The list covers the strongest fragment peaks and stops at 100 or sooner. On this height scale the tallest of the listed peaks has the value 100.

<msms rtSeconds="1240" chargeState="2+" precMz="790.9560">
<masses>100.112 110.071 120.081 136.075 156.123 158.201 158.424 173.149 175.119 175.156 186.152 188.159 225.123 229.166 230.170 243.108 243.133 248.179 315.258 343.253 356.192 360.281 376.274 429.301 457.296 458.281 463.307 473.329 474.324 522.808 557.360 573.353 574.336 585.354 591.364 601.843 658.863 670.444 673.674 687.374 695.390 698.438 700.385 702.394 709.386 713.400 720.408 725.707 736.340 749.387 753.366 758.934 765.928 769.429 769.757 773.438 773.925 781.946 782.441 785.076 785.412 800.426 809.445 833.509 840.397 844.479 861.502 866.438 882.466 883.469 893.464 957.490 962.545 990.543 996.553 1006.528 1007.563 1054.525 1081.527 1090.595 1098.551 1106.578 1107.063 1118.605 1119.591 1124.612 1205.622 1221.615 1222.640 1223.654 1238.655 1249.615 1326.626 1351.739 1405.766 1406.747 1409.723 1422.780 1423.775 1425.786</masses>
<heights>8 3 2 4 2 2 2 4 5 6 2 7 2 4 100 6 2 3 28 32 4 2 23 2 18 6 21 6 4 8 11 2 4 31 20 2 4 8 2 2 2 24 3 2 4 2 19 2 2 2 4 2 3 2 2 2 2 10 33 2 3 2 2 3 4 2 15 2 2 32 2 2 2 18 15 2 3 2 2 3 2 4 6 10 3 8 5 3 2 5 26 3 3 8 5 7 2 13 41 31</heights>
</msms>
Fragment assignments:
136.075: immonium Y
230.170: tag ion
243.108: internal NQ
315.258: a(1)
343.253: b(1)
356.192: internal NQL
376.274: y(1)
429.301: a(2)
457.296: b(2)
463.307: y(2)
557.360: a(3)
573.353: y(3)-H2O
574.336: y(3)-NH3
585.354: b(3)
591.364: y(3)
670.444: a(4)
698.438: b(4)
702.394: y(4)-H2O
720.408: y(4)
781.946: precursor-H2O++
782.441: precursor-NH3++
833.509: a(5)
844.479: b(5)-NH3
861.502: b(5)
866.438: y(5)-NH3
883.469: y(5)
962.545: a(6)
990.543: b(6)
996.553: y(6)
1118.605: b(7)
1124.612: y(7)
1238.655: y(8)
Proposed sequence: (tmt)-INQLYEQSK(tmt)
Chance of being right: 0.99
Mods: a TMT 6/10/11-plex tag on the N-terminus and a TMT 6/10/11-plex tag on K9 | Molecular formula: C65[13C]8H119N15[15N]2O21 | Mass error: -0.1 ppm | Intensity explained: 64% | Protein: FERM domain containing kindlin 2 (FERMT2, A0A1D5PU09) | Location: 324-332 | Order not fixed by the main ion series: none

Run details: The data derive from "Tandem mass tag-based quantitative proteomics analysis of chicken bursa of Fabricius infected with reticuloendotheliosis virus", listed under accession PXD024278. This sample is of Gallus gallus origin. The enzyme used for digestion was trypsin. Recorded with HCD fragmentation (instrument: Q Exactive Plus).